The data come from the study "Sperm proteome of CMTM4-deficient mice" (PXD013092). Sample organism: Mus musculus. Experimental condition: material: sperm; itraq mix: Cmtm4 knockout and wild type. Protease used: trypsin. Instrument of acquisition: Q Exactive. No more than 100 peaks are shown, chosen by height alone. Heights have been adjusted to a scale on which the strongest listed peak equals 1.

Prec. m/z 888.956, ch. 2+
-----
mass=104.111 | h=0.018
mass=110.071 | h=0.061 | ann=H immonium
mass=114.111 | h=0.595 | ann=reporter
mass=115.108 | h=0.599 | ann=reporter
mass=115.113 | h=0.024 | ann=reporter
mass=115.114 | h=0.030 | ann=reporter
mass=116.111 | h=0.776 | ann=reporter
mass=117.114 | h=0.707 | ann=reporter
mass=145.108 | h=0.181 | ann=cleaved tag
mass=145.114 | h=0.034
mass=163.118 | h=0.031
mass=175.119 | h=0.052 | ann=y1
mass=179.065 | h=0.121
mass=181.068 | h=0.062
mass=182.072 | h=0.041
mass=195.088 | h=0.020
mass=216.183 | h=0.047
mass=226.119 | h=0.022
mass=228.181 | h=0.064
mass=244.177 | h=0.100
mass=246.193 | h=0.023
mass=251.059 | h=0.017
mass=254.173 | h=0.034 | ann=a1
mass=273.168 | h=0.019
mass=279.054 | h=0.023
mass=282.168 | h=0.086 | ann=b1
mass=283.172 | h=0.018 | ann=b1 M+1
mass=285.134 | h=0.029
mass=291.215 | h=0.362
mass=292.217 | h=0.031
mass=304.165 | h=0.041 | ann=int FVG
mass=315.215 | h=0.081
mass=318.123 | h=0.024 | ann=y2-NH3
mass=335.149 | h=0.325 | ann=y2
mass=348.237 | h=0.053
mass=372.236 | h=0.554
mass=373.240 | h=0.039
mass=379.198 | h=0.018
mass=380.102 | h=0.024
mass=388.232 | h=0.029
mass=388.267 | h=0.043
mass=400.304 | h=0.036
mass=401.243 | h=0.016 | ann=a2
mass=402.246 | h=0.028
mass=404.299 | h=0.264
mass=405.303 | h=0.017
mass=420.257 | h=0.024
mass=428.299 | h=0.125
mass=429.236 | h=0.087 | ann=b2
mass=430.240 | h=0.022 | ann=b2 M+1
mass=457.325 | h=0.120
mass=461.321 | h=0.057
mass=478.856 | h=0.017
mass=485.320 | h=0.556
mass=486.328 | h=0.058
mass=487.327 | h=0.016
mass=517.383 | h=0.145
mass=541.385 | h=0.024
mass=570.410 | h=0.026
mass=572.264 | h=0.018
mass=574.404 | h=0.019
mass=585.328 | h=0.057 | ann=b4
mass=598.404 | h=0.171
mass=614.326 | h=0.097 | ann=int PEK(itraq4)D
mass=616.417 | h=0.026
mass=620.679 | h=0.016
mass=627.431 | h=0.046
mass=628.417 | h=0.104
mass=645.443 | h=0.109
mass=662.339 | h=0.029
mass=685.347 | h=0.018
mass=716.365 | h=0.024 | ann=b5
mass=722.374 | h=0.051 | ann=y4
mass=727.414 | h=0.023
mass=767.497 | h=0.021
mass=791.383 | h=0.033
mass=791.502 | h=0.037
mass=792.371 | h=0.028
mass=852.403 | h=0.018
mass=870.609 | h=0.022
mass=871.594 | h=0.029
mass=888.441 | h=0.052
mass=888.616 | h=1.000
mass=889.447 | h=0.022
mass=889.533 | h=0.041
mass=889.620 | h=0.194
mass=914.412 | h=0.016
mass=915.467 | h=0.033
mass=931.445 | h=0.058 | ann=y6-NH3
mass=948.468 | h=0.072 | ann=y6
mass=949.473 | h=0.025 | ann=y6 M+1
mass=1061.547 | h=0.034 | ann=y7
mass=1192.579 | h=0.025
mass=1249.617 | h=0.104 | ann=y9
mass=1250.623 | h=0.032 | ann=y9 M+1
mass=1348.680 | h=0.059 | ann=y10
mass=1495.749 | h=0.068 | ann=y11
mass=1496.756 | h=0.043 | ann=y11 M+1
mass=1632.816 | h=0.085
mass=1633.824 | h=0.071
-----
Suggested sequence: (itraq4)-HFVGMLPEK(itraq4)DC(cam)R (0.99)
Calculated monoisotopic mass: 1775.9055 Da | Explained intensity: 43% | Bond coverage: 9 of 11 | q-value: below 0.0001 | Species: Mus musculus | Measured neutral mass: 1775.897 Da | Order not shown by the fragments: P7-E8, K9-D10